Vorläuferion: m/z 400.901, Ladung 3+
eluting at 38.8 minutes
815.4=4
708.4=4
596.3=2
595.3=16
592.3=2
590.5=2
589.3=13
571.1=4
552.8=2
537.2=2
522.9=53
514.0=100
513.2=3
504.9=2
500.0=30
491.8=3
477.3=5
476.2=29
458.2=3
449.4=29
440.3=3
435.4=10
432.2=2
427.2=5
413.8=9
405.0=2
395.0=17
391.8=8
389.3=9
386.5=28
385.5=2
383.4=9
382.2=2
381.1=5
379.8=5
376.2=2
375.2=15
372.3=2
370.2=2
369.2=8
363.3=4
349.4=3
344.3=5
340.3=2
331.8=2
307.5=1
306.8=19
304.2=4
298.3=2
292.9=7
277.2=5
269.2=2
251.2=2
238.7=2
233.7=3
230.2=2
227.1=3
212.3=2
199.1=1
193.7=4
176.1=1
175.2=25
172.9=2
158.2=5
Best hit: (tmt)-RPELTAER
Probability correct: 0.99
Competing matches: none found
Chemical formula: C48[13C]4H90N15[15N]O16; Monoisotopic mass: 1199.6825 Da; Intensity explained: 58%; Bonds covered: 6 of 7; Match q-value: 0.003; Precursor neutral mass: 1199.681 Da; Specificity: one end was not made by the enzyme; Order not shown by the fragments: P2-E3
Peak labels: 175.2 -> y1 | 304.2 -> y2 | 375.2 -> y3 | 476.2 -> y4 | 589.3 -> y5 | 815.4 -> y7 | 386.5 -> b1 | 306.8 -> b3^2 | 363.3 -> b4^2 | 413.8 -> b5^2 | 449.4 -> b6^2 | 514.0 -> b7^2 | 595.3 -> b3-NH3 | 395.0 -> parent-H2O^3 | 376.2 -> y3 13C | 477.3 -> y4 13C | 590.5 -> y5 13C | 596.3 -> b3-NH3 13C

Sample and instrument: Sample organism: Paratrimastix pyriformis. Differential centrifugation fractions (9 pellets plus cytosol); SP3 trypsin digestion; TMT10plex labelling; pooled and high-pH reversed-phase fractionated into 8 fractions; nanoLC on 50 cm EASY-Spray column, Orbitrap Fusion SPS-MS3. Sample conditions: material: cells; tmt channels: differential centrifugation subcellular fractions (LOPIT). Digested with trypsin. MS instrument: Orbitrap Fusion | fragmentation: CID. Fragment masses are of low resolution, good to about 0.5 m/z.